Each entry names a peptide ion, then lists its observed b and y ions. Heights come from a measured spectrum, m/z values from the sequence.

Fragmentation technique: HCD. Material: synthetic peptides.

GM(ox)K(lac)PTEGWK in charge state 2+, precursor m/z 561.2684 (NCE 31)
147.113 = 21 <y1>
205.064 = 26 <b2>
333.192 = 4 <y2>
359.182 = 4 <y6++>
390.214 = 18 <y3>
405.180 = 27 <b3>
459.240 = 22 <y7++>
519.256 = 12 <y4>
532.758 = 3 <y8++>
620.304 = 12 <y5>
717.357 = 100 <y6>
732.323 = 1 <b6>
917.473 = 49 <y7>
975.424 = 1 <b8>

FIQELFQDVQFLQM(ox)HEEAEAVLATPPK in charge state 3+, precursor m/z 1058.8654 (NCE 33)
147.113 = 42 <y1>
244.166 = 25 <y2>
261.160 = 44 <b2>
341.218 = 100 <y3>
389.218 = 20 <b3>
442.266 = 18 <y4>
518.261 = 16 <b4>
1028.014 = 21 <y18++>
1417.689 = 25 <b24++>
1457.718 = 21 <y25++>

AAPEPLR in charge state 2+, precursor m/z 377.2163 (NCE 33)
143.081 = 3 <b2>
175.119 = 69 <y1>
240.134 = 4 <b3>
288.203 = 15 <y2>
369.177 = 3 <b4>
385.256 = 100 <y3>

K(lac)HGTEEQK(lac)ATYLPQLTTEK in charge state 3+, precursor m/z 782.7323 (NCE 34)
147.113 = 21 <y1>
338.182 = 32 <b2>
408.727 = 15 <y7++>
478.251 = 21 <y4>
496.251 = 8 <b4>
541.759 = 36 <b8++>
577.278 = 5 <b9++>
591.335 = 15 <y5>
625.294 = 12 <b5>
627.802 = 11 <b10++>
719.393 = 13 <y6>
754.337 = 10 <b6>
816.446 = 100 <y7>
882.395 = 45 <b7>
929.530 = 29 <y8>
1082.511 = 13 <b8>
1092.594 = 15 <y9>
1153.548 = 20 <b9>
1193.641 = 23 <y10>
1264.678 = 11 <y11>

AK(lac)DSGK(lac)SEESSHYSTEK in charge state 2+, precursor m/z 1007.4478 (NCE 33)
147.113 = 15 <y1>
272.160 = 72 <b2>
276.155 = 10 <y2>
377.203 = 17 <y3>
387.187 = 58 <b3>
464.235 = 58 <y4>
474.219 = 13 <b4>
531.241 = 15 <b5>
627.298 = 43 <y5>
731.357 = 8 <b6>
742.331 = 5 <y12++>
764.357 = 42 <y6>
814.358 = 11 <y14++>
851.389 = 26 <y7>
871.871 = 6 <y15++>
938.421 = 41 <y8>
947.432 = 6 <b8>
971.929 = 6 <y16++>
1067.464 = 31 <y9>
1196.507 = 38 <y10>
1283.539 = 100 <y11>
1387.597 = 10 <b12>
1483.655 = 21 <y12>
1540.676 = 27 <y13>
1550.661 = 6 <b13>
1627.708 = 27 <y14>
1637.693 = 4 <b14>
1742.735 = 39 <y15>

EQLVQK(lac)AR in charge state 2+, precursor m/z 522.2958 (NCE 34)
175.119 = 23 <y1>
246.156 = 13 <y2>
258.108 = 25 <b2>
287.669 = 2 <y4++>
337.203 = 2 <y5++>
371.193 = 7 <b3>
393.745 = 1 <y6++>
446.272 = 31 <y3>
470.261 = 1 <b4>
574.331 = 100 <y4>
598.320 = 2 <b5>
673.399 = 71 <y5>
786.483 = 73 <y6>
869.473 = 1 <b7>
914.542 = 1 <y7>

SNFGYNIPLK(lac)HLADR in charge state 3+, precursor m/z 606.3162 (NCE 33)
175.119 = 34 <y1>
181.095 = 1 <y3++>
202.082 = 40 <b2>
290.146 = 2 <y2>
306.167 = 3 <y5++>
349.151 = 4 <b3>
361.183 = 8 <y3>
406.172 = 2 <b4>
406.225 = 4 <y6++>
462.767 = 4 <y7++>
474.267 = 8 <y4>
511.293 = 60 <y8++>
567.835 = 8 <y9++>
611.326 = 21 <y5>
624.857 = 3 <y10++>
706.388 = 3 <y11++>
734.899 = 4 <y12++>
808.433 = 2 <y13++>
811.442 = 14 <y6>
924.526 = 7 <y7>
1021.579 = 100 <y8>
1134.663 = 5 <y9>

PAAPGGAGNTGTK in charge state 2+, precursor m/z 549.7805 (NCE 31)
147.113 = 8 <y1>
169.097 = 90 <b2>
240.134 = 67 <b3>
248.160 = 4 <y2>
337.187 = 6 <b4>
406.230 = 4 <y4>
430.217 = 67 <y10++>
465.736 = 21 <y11++>
501.254 = 1 <y12++>
520.273 = 4 <y5>
577.294 = 6 <y6>
648.331 = 3 <y7>
705.353 = 9 <y8>
762.374 = 22 <y9>
851.401 = 2 <b11>
859.427 = 100 <y10>
930.464 = 14 <y11>
1001.501 = 11 <y12>

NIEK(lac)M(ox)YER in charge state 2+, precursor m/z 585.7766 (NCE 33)
175.119 = 59 <y1>
228.134 = 34 <b2>
304.162 = 16 <y2>
357.177 = 10 <b3>
407.692 = 7 <y5++>
467.225 = 27 <y3>
614.260 = 33 <y4>
814.376 = 31 <y5>
943.419 = 100 <y6>